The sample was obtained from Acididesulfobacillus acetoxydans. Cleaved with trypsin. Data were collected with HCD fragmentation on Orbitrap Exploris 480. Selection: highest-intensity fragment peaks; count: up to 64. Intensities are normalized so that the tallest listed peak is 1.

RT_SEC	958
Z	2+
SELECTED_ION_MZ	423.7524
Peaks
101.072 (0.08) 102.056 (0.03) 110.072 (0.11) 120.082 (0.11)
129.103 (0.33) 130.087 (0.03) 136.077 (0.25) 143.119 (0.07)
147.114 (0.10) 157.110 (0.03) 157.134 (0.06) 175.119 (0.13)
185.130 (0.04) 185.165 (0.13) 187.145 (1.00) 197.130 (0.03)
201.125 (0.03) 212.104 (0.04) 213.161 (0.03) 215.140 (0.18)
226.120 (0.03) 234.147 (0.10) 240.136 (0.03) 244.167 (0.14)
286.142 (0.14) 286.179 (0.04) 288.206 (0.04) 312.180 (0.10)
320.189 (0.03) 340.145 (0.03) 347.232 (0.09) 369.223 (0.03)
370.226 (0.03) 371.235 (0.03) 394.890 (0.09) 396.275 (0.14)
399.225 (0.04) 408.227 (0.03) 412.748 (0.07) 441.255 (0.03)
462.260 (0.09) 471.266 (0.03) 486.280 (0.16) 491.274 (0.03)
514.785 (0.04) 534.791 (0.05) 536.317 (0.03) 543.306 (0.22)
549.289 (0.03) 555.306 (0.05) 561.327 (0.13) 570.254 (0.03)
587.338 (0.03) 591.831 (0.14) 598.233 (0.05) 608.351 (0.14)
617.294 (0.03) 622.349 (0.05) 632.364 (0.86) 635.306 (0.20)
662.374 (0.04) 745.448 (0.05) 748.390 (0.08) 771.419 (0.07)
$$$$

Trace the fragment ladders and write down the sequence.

Converting the precursor at m/z 423.7524 (2+) to neutral mass gives 845.490 Da.

The y series is read from the C-terminus and starts from water plus a proton (19.018):
y1 147.114: +128.096 = K
y2 234.147: +87.033 = S
y3 347.232: +113.085 = L/I
y4 462.260: +115.028 = D
y5 561.327: +99.067 = V
y6 632.364: +71.037 = A
y7 745.448: +113.084 = L/I
Subtracting the last y ion from MH+: 101.05 = T

b ladder (N-terminus first), start = proton (1.007):
b2 215.140: +214.133 = a gap that could be L/I + T
b3 286.179: +71.039 = A

The matched peptide reads TLAVDLSK and has a calculated mass of 845.486 Da. The steps do not tell L from I, so the letters chosen there are not shown by the ladders.

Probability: 99%
Peak annotations:
y1: 147.114
y2: 234.147
y3: 347.232
y4: 462.260
y5: 561.327
y6: 632.364
y7: 745.448
b2: 215.140
b3: 286.179
y1-H2O: 129.103
y1-NH3: 130.087
b2-H2O: 197.130
a2: 187.145
int LA-CO: 157.134
int LA: 185.130
int LS: 201.125
int AVD: 286.142
int LAVD: 399.225